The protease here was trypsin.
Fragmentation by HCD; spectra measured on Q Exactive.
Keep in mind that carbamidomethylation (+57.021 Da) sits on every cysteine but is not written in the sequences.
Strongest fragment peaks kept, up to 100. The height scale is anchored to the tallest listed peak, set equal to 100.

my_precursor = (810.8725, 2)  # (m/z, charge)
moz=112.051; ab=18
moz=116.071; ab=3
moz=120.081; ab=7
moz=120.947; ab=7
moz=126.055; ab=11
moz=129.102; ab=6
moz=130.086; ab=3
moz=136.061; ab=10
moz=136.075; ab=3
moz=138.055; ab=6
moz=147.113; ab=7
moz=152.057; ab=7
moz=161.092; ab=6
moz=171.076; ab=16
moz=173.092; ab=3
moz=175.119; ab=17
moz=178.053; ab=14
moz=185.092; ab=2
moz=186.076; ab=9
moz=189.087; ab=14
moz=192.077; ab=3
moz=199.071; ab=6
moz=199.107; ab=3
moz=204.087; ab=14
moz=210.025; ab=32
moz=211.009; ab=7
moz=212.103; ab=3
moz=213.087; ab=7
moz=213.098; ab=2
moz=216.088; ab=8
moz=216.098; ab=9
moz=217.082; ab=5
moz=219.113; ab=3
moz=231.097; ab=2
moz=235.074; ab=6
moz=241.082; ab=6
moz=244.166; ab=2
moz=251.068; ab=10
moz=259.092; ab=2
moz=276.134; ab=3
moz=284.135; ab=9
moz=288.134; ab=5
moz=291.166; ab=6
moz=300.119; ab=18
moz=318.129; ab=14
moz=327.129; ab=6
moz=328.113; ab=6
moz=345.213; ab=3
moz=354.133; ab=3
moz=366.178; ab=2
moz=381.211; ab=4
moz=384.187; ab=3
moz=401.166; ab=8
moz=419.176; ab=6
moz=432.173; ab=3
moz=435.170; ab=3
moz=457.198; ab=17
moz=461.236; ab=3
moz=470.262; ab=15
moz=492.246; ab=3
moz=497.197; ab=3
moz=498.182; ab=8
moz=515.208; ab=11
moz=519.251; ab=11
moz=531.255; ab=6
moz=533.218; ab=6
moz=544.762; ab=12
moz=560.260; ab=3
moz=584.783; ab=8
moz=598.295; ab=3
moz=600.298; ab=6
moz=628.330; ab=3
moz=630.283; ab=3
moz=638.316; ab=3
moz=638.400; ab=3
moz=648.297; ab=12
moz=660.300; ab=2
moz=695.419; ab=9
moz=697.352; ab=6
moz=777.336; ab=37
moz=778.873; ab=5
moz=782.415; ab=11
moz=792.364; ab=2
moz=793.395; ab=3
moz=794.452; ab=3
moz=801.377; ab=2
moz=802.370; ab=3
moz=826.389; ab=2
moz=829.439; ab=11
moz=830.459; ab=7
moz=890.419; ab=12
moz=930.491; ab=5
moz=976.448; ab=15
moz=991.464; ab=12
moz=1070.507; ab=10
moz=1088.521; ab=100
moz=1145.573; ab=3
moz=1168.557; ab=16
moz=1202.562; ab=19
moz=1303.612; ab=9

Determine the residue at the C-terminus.
R = arginine.

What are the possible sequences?
TSETNPTIEESQER (prob. 99%)

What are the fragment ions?
161.092: a2
171.076: b2-H2O
175.119: y1
189.087: b2
199.071: internal-SE-H2O
199.107: internal-PT
212.103: internal-NP
213.087: internal-ET-H2O
216.098: internal-TN
217.082: internal-SE
231.097: internal-ET
241.082: internal-EE-H2O
259.092: internal-EE
300.119: b3-H2O
318.129: b3
401.166: b4-H2O
419.176: b4
432.173: internal-SETN
515.208: b5-H2O
519.251: y4
533.218: b5
544.762: y9^2
648.297: y5
777.336: y6
826.389: b8-H2O
890.419: y7
991.464: y8
1070.507: y9-H2O
1088.521: y9
1202.562: y10
1303.612: y11

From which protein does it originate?
DUF676 domain-containing protein (PLOB_00017779, A0ABN8NIL3), residues 581 to 594.

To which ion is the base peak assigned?
At m/z 1088.521: y9, corresponding to the last 9 residues (PTIEESQER), charge 1+.